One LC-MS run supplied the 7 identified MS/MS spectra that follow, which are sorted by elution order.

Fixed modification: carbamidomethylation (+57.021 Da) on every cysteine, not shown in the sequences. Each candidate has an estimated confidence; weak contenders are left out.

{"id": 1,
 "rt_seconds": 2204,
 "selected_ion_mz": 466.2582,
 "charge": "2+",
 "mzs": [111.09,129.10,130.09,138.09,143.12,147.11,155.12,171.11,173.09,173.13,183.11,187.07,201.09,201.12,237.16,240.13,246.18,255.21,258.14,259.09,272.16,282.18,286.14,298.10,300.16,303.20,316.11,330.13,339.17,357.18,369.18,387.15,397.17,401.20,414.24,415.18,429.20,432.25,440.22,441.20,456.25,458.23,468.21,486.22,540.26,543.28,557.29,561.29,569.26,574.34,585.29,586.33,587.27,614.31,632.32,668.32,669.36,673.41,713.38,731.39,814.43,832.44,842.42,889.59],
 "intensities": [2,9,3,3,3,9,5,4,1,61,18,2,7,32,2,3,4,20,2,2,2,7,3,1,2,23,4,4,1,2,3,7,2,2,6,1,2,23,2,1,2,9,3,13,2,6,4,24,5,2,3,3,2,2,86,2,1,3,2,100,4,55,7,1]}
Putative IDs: {"VTVAEEGVK": "99%"}
Labelled peaks:
- 129.10: y1-18
- 130.09: y1-17
- 143.12: int VA-28
- 147.11: y1
- 171.11: int VA
- 173.09: int AE-28
- 173.13: a2
- 183.11: b2-18
- 187.07: int EG
- 201.09: int AE
- 201.12: b2
- 246.18: y2
- 259.09: int EE
- 272.16: int TVA
- 282.18: b3-18
- 286.14: int EGV
- 298.10: int EEG-18
- 300.16: int VAE
- 303.20: y3
- 316.11: int EEG
- 330.13: int AEE
- 387.15: int AEEG
- 401.20: int TVAE
- 414.24: y4-18
- 415.18: int EEGV
- 429.20: int VAEE
- 432.25: y4
- 543.28: y5-18
- 561.29: y5
- 614.31: y6-18
- 632.32: y6
- 668.32: b7-18
- 713.38: y7-18
- 731.39: y7
- 814.43: y8-18
- 832.44: y8

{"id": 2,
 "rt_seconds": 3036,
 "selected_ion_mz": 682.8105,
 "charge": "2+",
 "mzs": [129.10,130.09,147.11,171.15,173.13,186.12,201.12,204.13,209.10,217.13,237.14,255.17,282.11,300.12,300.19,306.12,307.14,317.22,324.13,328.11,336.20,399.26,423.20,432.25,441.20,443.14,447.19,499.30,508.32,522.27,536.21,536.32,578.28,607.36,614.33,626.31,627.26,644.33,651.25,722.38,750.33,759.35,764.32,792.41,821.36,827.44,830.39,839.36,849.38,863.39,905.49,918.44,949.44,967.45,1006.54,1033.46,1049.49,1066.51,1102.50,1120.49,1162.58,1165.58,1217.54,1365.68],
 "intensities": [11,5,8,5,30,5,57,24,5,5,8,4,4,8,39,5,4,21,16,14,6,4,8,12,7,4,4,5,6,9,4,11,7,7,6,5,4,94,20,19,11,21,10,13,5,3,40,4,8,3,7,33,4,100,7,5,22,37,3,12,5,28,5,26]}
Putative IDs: {"FPSDPAVSEQCK": "90%"}
Labelled peaks:
- 129.10: y1-18
- 130.09: y1-17
- 147.11: y1
- 217.13: a2
- 307.14: y2
- 447.19: b4
- 918.44: y8
- 1033.46: y9
- 1120.49: y10
- 1217.54: y11
Apparently also in the isolation window: TVVVHADPDDLGK, 2+, precursor 683.35. Ions: b2 201.12, y2 204.13, b3 300.19, y3 317.22, b4 399.26, y4 432.25, b5 536.32, b6 607.36, y6 644.33, b7 722.38, y7 759.35, y8 830.39, y9 967.45, b10 1049.49, y10 1066.51, b11 1162.58, y11 1165.58

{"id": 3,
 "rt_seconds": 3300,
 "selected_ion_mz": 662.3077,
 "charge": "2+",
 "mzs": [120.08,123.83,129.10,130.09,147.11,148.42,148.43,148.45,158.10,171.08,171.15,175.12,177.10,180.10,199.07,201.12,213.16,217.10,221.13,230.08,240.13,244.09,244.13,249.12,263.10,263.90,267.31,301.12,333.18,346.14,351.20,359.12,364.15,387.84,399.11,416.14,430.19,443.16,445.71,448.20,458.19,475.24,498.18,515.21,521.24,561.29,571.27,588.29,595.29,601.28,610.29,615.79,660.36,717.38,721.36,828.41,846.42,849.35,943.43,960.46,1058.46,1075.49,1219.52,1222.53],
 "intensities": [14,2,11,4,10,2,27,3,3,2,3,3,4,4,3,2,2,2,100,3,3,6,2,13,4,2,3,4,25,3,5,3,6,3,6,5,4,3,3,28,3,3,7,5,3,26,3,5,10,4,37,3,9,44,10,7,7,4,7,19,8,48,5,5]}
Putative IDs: {"TFDNEGVIDGEK": "99%"}
Labelled peaks:
- 129.10: y1-18
- 130.09: y1-17
- 147.11: y1
- 213.16: int VI
- 221.13: a2
- 230.08: int DN
- 244.09: int NE
- 249.12: b2
- 263.10: int FD
- 301.12: int NEG
- 333.18: y3
- 346.14: b3-18
- 364.15: b3
- 416.14: int DNEG
- 430.19: y4-18
- 448.20: y4
- 561.29: y5
- 660.36: y6
- 717.38: y7
- 828.41: y8-18
- 846.42: y8
- 943.43: y9-17
- 960.46: y9
- 1058.46: y10-17
- 1075.49: y10

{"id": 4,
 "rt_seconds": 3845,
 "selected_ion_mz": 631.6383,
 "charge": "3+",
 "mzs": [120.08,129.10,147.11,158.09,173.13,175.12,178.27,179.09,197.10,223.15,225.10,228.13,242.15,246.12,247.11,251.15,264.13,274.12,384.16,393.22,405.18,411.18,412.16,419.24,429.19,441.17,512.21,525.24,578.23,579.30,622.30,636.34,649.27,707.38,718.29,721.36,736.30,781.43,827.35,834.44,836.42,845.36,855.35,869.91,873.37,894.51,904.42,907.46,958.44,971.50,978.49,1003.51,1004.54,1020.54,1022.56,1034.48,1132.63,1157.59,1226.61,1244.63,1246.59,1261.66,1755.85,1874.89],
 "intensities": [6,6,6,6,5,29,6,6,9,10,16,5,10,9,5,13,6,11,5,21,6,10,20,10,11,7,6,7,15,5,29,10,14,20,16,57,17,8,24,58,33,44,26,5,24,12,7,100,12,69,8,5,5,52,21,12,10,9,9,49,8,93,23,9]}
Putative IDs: {"HSSEHASHLAEANVFTR": "99%"}
Labelled peaks:
- 120.08: Imm-F
- 158.09: y1-17
- 175.12: y1
- 197.10: a2
- 223.15: int HL-28
- 225.10: b2
- 251.15: int HL
- 441.17: b4
- 578.23: b5
- 579.30: y10^2
- 636.34: y5
- 649.27: b6
- 707.38: y6
- 718.29: b7-18
- 736.30: b7
- 836.42: y7
- 845.36: a8
- 855.35: b8-18
- 869.91: y16-17^2
- 873.37: b8
- 907.46: y8
- 1003.51: y9-17
- 1020.54: y9
- 1157.59: y10
- 1226.61: y11-18
- 1244.63: y11
- 1755.85: y16
Apparently also in the isolation window: QYHLVNDAFR, 2+, precursor 631.82. Ions: y3 393.22, b3 429.19, y5 622.30, y6 721.36, y7 834.44, y8 971.50

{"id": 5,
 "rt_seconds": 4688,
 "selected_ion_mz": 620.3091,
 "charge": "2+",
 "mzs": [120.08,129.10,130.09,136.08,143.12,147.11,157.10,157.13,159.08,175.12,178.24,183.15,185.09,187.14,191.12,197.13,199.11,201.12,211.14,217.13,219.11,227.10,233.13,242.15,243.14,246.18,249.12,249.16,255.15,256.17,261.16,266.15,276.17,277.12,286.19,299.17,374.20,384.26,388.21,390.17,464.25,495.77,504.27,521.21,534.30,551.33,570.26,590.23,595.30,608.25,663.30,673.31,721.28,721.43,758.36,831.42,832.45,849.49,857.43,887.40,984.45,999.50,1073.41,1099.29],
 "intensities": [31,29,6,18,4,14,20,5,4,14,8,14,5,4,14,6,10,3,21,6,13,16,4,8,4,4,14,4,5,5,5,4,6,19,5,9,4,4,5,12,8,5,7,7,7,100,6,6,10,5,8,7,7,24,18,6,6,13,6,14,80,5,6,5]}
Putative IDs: {"GVVPEYMSMVK": "99%"}
Labelled peaks:
- 129.10: a2
- 130.09: y1-17
- 136.08: Imm-Y
- 147.11: y1
- 157.10: b2
- 246.18: y2
- 256.17: b3
- 390.17: int PEY
- 464.25: y4
- 521.21: int PEYM
- 595.30: y5
- 758.36: y6
- 887.40: y7
- 984.45: y8

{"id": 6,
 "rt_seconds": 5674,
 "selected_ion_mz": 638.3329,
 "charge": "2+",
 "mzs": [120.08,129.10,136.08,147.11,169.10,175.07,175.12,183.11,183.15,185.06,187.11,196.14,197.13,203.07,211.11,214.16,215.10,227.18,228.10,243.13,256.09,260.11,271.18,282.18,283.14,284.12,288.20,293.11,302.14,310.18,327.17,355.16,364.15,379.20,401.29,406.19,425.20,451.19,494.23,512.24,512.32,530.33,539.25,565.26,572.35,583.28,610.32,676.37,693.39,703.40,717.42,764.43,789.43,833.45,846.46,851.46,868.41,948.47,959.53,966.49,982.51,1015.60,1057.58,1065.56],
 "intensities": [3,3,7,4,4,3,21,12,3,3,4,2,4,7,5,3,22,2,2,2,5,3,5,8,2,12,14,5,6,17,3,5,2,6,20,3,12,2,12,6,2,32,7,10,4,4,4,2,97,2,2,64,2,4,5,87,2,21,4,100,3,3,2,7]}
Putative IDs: {"[Gln->pyro-Glu]-QVVDSAYEIIR": "99%"}
Labelled peaks:
- 136.08: Imm-Y
- 175.07: int DS-28
- 175.12: y1
- 183.11: a2
- 185.06: int DS-18
- 187.11: int VD-28
- 203.07: int DS
- 211.11: b2
- 215.10: int VD
- 227.18: int II
- 243.13: int EI
- 271.18: y2-17
- 282.18: a3
- 284.12: int VDS-18
- 288.20: y2
- 293.11: int YE
- 302.14: int VDS
- 310.18: b3
- 364.15: int AYE
- 401.29: y3
- 406.19: int YEI
- 425.20: b4
- 451.19: int SAYE
- 494.23: b5-18
- 512.24: b5
- 512.32: y4-18
- 530.33: y4
- 565.26: b6-18
- 583.28: b6
- 676.37: y5-17
- 693.39: y5
- 764.43: y6
- 833.45: y7-18
- 851.46: y7
- 948.47: y8-18
- 966.49: y8
- 1065.56: y9

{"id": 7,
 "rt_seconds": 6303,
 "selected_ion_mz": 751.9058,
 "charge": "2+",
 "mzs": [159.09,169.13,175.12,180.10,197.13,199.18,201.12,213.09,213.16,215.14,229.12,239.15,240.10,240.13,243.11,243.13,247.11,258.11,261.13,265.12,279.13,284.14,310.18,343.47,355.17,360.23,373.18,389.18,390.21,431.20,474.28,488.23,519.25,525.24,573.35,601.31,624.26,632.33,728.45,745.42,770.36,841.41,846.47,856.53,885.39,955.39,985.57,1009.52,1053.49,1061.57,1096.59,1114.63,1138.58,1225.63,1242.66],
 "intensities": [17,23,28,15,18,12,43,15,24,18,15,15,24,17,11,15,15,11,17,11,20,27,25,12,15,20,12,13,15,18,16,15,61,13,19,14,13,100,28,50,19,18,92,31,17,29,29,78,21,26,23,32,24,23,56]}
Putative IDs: {"IM[Oxidation]QEEGLLVLWR": "99%"}
Labelled peaks:
- 159.09: Imm-W
- 175.12: y1
- 197.13: b2-64
- 261.13: b2
- 389.18: b3
- 474.28: y3
- 573.35: y4
- 856.53: y7
- 985.57: y8
- 1096.59: y9-18
- 1114.63: y9
- 1225.63: y10-17
- 1242.66: y10

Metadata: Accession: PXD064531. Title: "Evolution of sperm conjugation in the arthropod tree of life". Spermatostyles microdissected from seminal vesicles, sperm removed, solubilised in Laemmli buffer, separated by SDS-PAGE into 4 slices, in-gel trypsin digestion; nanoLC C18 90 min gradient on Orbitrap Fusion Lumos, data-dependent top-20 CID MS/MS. Sample conditions: organism: Cuerna striata; material: spermatostyles (pooled from several males); extract: SDS-PAGE gel slice, in-gel tryptic digest; fraction: gel slice 3. The enzyme used for digestion was trypsin. The instrument was Orbitrap Fusion Lumos.